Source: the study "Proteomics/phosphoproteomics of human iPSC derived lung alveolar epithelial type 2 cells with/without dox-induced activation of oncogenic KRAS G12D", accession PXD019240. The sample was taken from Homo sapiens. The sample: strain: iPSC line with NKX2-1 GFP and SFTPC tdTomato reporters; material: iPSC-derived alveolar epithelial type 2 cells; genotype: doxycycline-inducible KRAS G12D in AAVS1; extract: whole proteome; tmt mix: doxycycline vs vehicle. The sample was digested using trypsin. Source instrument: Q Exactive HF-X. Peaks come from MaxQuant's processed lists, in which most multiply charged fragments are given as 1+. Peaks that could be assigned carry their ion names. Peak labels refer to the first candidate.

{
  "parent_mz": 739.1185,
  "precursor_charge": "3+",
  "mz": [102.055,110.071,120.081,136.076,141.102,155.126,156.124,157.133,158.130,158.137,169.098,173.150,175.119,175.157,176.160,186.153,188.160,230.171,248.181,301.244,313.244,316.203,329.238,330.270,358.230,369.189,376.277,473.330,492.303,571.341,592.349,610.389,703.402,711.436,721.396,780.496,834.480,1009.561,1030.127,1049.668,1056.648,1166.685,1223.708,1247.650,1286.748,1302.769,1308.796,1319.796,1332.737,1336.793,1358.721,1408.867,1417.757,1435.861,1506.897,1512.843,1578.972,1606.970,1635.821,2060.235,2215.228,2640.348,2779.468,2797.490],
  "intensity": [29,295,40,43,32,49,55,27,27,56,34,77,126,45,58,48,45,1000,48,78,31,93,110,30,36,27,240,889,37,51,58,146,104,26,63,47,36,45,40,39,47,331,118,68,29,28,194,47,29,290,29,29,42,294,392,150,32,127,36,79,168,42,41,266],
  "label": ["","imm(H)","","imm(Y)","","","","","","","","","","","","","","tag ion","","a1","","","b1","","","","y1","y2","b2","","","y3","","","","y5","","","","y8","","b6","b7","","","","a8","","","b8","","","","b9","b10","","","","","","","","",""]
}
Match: [TMT6plex]-VYTK[TMT6plex]TDGLVAVHPK[TMT6plex]
Conf.: very high, 99%
Modifications: a TMT 6/10/11-plex tag on the N-terminus, a TMT 6/10/11-plex tag on K4 and a TMT 6/10/11-plex tag on K14 | Elemental formula: C94[13C]12H174N21[15N]3O26 | Theoretical neutral mass: 2214.3345 Da | Precursor error: -0.4 ppm | Intensity explained: 63% | Bond coverage: 10 of 13 | Taxon: Homo sapiens | Measured neutral mass: 2214.334 Da | Residues the ladder does not order: T3-D6